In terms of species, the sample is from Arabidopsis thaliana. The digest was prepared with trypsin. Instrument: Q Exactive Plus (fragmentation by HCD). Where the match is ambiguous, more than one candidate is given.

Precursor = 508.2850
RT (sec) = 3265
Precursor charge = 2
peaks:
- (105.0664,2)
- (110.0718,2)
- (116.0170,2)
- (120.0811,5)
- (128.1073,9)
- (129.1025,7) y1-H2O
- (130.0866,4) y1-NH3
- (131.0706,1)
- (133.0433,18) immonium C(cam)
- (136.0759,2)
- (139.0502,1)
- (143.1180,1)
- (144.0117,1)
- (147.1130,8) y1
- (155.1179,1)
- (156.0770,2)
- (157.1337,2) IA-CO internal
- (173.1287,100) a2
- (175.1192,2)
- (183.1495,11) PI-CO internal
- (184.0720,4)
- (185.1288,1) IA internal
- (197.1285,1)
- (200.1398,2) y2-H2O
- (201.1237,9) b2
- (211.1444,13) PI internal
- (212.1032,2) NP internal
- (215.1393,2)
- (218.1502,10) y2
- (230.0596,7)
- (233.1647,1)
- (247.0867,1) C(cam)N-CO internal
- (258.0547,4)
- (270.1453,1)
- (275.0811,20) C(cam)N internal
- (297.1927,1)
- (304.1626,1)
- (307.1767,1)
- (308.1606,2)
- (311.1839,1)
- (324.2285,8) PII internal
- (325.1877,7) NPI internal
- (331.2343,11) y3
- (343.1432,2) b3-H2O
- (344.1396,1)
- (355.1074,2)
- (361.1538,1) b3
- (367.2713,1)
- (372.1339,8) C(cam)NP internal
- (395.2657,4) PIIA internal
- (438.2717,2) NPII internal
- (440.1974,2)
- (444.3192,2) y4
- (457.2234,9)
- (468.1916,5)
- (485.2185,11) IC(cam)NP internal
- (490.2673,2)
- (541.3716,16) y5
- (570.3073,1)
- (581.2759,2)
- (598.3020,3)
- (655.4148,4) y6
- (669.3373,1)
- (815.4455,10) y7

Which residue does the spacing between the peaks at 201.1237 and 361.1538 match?
Difference 160.0301, in line with cysteine (C) with carbamidomethylation (residue mass 160.0306).

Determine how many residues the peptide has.
Its length is 9 residues.

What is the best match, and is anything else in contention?
- SIC(cam)NPIIAK 0.99

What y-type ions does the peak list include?
y1, y2, y3, y4, y5, y6 and y7.

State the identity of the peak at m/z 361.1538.
The ion b3 gives the peak at m/z 361.1538; it corresponds to the first 3 residues (SIC), charge 1+.